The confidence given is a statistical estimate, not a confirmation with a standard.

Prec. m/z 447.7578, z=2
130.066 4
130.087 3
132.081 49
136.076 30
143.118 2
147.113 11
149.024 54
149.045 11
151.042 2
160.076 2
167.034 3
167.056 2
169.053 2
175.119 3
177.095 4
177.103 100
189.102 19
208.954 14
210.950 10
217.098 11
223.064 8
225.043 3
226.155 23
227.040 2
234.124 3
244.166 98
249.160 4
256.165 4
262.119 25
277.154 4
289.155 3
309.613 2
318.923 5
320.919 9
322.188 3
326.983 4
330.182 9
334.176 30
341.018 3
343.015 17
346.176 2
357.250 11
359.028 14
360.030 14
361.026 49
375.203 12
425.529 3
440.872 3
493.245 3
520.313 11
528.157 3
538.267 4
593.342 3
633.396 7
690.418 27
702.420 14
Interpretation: [Carbamidomethyl]-FGLYLPK, probable, 90%
PTMs: carbamidomethylation on the N-terminus | Theoretical neutral mass: 893.5011 Da | Mass error: -0.0 ppm | Bonds covered: 6 of 6 | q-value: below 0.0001 | From protein: Electrogenic aspartate/glutamate antiporter SLC25A12, mitochondrial (Slc25a12, Q8BH59) | Organism: Mus musculus | Observed mass: 893.501 Da | Residues the ladder does not order: none
Assigned peaks: a1+ at 177.103; y2+ at 244.166; imm Y at 136.076; internal GLY at 334.176; y6+ at 690.418; b2+ at 262.119; y2-H2O+ at 226.155; b3+ at 375.203; y3+ at 357.250; y4+ at 520.313; y1+ at 147.113; y5+ at 633.396; internal LY-CO at 249.160; b4+ at 538.267; internal LY at 277.154; y1-NH3+ at 130.087; a2+ at 234.124

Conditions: Sample: Mus musculus. Proteolysis was carried out with trypsin. Mass spectrometer: Q Exactive.